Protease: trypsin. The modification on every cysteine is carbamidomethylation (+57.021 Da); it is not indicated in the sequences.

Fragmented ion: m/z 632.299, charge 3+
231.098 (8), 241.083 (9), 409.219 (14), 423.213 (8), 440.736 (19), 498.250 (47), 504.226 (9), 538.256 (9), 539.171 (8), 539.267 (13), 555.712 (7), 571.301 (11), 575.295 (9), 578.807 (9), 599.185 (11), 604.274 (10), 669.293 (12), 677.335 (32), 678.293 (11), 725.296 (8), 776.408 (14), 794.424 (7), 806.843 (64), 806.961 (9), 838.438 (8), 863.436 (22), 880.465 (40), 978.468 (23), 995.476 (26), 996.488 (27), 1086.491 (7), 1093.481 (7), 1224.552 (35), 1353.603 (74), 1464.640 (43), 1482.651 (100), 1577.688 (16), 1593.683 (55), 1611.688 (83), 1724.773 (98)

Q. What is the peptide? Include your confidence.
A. AVIEEENDDSVREFSR (0.99)

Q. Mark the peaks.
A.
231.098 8 none
241.083 9 none
409.219 14 y3
423.213 8 none
440.736 19 y7^2
498.250 47 y8^2
504.226 9 none
538.256 9 y4
539.171 8 none
539.267 13 none
555.712 7 none
571.301 11 none
575.295 9 none
578.807 9 none
599.185 11 none
604.274 10 y10-17^2
669.293 12 none
677.335 32 y5-17
678.293 11 none
725.296 8 none
776.408 14 y6-17
794.424 7 none
806.843 64 none
806.961 9 none
838.438 8 none
863.436 22 y7-17
880.465 40 y7
978.468 23 y8-17
995.476 26 none
996.488 27 none
1086.491 7 none
1093.481 7 y9-17
1224.552 35 y10
1353.603 74 y11
1464.640 43 y12-18
1482.651 100 y12
1577.688 16 none
1593.683 55 y13-18
1611.688 83 y13
1724.773 98 y14

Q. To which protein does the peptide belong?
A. Protein SRL3 (SRL3, P36167), residues 108 to 123.

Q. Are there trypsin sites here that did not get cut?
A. Total missed: 1 (after R12).

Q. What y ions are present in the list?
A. y3, y4, y7, y8, y10, y11, y12, y13 and y14.